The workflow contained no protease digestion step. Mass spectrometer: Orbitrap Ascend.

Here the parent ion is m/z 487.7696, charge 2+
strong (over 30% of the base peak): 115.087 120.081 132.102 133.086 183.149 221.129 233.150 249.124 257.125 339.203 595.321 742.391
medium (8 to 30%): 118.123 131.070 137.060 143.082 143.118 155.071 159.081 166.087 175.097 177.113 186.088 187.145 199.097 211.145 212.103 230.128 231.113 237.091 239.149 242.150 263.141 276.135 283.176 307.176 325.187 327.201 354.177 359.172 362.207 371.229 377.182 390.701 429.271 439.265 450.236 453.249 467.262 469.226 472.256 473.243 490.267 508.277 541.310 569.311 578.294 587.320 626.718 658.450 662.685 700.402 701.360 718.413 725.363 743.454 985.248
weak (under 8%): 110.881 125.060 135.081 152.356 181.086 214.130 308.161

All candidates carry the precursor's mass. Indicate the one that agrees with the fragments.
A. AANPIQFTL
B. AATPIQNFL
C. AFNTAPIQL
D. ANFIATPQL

(A)

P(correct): 99%
Ion assignments: 115.087 [a2], 120.081 [imm(F)], 132.102 [y1], 143.082 [b2], 233.150 [y2], 257.125 [b3], 325.187 [internal NPI], 339.203 [internal PIQ], 354.177 [b4], 359.172 [internal QFT-18], 362.207 [y3-18], 377.182 [internal QFT], 439.265 [a5], 450.236 [b5-17], 453.249 [internal NPIQ], 467.262 [b5], 490.267 [y4-18], 508.277 [y4], 578.294 [b6-17], 587.320 [internal PIQFT], 595.321 [b6], 700.402 [y6-18], 718.413 [y6], 725.363 [b7-17], 742.391 [b7]